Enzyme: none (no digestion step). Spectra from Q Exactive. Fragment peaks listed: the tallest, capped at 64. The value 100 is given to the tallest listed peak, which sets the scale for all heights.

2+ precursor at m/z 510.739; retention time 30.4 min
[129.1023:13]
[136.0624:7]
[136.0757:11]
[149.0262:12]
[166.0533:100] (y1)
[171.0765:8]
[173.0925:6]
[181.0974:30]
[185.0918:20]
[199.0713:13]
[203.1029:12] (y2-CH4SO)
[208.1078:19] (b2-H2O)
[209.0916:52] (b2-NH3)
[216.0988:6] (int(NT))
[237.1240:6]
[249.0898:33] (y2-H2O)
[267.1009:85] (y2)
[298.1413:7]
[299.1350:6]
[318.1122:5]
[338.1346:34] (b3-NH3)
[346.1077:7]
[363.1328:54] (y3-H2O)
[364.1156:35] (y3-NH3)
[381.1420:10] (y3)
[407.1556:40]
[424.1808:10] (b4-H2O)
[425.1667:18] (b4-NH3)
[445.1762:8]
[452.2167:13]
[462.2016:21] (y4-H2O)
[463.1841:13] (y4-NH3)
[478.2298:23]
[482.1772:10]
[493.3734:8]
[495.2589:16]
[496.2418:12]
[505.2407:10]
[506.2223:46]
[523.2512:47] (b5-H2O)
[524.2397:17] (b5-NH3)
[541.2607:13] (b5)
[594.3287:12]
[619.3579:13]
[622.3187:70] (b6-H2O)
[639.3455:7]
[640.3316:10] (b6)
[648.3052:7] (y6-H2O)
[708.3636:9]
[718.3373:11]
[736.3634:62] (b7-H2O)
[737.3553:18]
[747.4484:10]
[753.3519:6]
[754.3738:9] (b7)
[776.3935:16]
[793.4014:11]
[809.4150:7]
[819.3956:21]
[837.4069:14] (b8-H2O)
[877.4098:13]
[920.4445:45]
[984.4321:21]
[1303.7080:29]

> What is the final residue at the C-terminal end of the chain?
M (methionine).

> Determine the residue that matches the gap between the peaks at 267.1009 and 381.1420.
Here the gap is 114.0411, a match for asparagine (N) with its residue mass of 114.0429.

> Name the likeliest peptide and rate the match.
{"QPESVVNTM(ox)": "very strong"}

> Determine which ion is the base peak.
m/z 166.0533 is assigned as y1, that is, the last residue (M), charge 1+.

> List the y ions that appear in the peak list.
y1, y2 and y3.

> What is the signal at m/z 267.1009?
What appears at m/z 267.1009 is y2, namely the last 2 residues (TM), charge 1+.

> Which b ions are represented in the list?
b5, b6 and b7.